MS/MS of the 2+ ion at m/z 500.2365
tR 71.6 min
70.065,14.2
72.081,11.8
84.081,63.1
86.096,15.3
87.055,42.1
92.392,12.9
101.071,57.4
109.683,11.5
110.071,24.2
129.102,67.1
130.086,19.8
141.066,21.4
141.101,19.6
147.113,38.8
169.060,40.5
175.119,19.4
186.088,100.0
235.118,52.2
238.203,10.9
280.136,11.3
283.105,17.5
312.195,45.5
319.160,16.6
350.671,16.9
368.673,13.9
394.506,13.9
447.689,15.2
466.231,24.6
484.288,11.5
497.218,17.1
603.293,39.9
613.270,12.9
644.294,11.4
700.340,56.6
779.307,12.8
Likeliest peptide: ANNPHFD(+57.02)K
Est. probability: 90%
Chemical formula: C43H62N14O14; Intensity explained: 65%; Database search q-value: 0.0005; Measured neutral mass: 998.458 Da; Residues whose order the peaks leave open: A1-N2
Interpreted peaks:
mz,ion
70.07,immonium P
84.08,immonium K-NH3
87.06,immonium N
110.07,immonium H
129.10,y1-H2O
130.09,y1-NH3
147.11,y1
169.06,b2-NH3
186.09,b2
235.12,internal PH
283.11,b3-NH3
319.16,y2
350.67,y5(2+)
466.23,y3
603.29,y4
700.34,y5

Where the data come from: Enzymatic digestion was performed using trypsin.